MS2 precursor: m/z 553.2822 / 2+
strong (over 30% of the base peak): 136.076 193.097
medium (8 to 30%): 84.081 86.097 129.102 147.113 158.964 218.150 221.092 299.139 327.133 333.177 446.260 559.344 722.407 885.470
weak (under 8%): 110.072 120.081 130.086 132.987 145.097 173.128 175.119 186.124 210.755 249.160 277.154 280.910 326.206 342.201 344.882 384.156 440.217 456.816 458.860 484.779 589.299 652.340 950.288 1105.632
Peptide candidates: {"GYYYLIDAK": "99%"}
Modifications: none | Error: +0.6 ppm | Backbone bonds with an ion: 7 of 8 | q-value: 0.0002 | Protein's organism: Nitrososphaera viennensis | Residues the ladder does not order: G1-Y2
Peak annotations: 147.113 y_1, 218.150 y_2, 333.177 y_3, 446.260 y_4, 559.344 y_5, 722.407 y_6, 885.470 y_7, 221.092 b_2, 384.156 b_3, 129.102 y_1-H2O, 130.086 y_1-NH3, 193.097 a_2, 249.160 YL-CO internal, 277.154 YL internal, 299.139 YY-CO internal, 327.133 YY internal, 342.201 LID internal, 440.217 YYL internal, 84.081 K-NH3 immonium, 86.097 L/I immonium, 136.076 Y immonium

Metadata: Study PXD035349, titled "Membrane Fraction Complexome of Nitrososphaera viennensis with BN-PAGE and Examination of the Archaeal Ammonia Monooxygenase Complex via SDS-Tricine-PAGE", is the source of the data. The sample derives from Nitrososphaera viennensis EN76. Experimental condition: strain: EN76; material: membrane fraction; medium: freshwater medium with ammonium chloride and pyruvate; setting: continuous bioreactor culture; extract: n-dodecyl-beta-D-maltoside solubilised membrane proteins, gel bands. Proteolytic enzyme: trypsin. Source instrument: Q Exactive HF. Peaks come from MaxQuant's processed lists, in which most multiply charged fragments are given as 1+.